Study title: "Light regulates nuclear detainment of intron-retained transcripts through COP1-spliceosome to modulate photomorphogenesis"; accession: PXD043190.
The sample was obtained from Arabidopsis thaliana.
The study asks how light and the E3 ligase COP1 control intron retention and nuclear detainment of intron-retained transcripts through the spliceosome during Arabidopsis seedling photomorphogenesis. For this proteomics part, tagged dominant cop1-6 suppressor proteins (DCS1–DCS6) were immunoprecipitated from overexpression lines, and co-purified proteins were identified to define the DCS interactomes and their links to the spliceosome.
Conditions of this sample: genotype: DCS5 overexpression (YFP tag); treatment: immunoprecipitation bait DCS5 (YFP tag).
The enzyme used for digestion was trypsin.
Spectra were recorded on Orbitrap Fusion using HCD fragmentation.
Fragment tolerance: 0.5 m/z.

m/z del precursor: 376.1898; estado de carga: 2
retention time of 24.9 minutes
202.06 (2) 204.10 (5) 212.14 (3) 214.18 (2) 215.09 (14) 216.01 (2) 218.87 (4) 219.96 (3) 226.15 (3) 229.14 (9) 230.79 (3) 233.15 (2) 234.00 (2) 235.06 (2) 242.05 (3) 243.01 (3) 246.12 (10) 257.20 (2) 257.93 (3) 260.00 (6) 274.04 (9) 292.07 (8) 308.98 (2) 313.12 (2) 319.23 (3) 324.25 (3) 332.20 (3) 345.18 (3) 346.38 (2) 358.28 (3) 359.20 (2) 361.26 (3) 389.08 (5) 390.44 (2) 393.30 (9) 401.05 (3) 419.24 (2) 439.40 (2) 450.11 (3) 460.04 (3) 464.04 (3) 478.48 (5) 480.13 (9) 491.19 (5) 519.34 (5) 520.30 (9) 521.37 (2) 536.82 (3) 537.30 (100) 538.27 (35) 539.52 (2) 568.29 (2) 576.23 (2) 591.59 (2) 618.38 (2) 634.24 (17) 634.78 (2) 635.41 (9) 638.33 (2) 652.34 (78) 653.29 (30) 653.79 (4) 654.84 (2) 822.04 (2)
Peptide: VDGSFAR 0.99
Mods: none | Calculated mass: 750.3661 Da | Explained intensity: 68% | Backbone bonds with an ion: 5 of 6 | Neutral mass: 750.365 Da
Labelled peaks: 246.12 y2, 393.30 y3, 480.13 y4, 537.30 y5, 652.34 y6, 215.09 b2, 359.20 b4, 229.14 y2-NH3, 519.34 y5-H2O, 520.30 y5-NH3, 634.24 y6-H2O, 521.37 y5-NH3 13C, 538.27 y5 13C, 653.29 y6 13C